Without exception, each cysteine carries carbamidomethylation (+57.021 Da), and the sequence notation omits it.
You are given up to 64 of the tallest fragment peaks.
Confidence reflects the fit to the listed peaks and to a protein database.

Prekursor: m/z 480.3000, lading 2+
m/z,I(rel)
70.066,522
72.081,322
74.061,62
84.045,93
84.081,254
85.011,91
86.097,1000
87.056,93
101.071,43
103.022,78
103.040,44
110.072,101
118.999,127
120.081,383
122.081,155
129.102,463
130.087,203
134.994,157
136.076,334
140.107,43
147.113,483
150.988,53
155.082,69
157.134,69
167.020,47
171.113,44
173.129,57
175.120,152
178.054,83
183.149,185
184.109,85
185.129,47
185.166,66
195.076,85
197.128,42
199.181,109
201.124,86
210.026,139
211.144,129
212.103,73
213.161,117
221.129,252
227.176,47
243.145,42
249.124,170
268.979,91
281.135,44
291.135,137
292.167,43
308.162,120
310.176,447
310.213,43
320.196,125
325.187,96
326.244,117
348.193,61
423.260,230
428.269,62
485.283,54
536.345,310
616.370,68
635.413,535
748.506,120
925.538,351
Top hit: NPLVLIYK (99%)
Modified residues: none
Elemental formula: C47H78N10O11
Calculated monoisotopic mass: 958.5852 Da
Mass error: +0.3 ppm
Cleavages seen: 6 of 7
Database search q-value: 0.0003
Order not fixed by the main ion series: N1-P2
Assigned peaks: 147.113 is y1, 310.176 is y2, 423.260 is y3, 536.345 is y4, 635.413 is y5, 212.103 is b2, 325.187 is b3, 129.102 is y1-H2O, 130.087 is y1-NH3, 292.167 is y2-H2O, 195.076 is b2-NH3, 308.162 is b3-NH3, 87.056 is a1, 184.109 is a2, 183.149 is int PL-CO, 185.166 is int LV-CO, 199.181 is int LI-CO, 211.144 is int PL, 213.161 is int LV, 227.176 is int LI, 310.213 is int PLV, 326.244 is int LVL, 70.066 is Imm-P, 72.081 is Imm-V, 84.081 is Imm-K-NH3, 86.097 is Imm-L/I, 136.076 is Imm-Y

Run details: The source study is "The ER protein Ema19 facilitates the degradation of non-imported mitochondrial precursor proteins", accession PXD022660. Species listed for the study: Chlamydomonas reinhardtii and Saccharomyces cerevisiae. The study asks how the ER membrane protein Ema19 affects the fate of mitochondrial precursor proteins that fail to be imported in yeast. Enzyme used for proteolysis: trypsin. Instrument: Q Exactive HF. These are deconvoluted peaks, so an ion of higher charge, the precursor included, can appear at its 1+ m/z.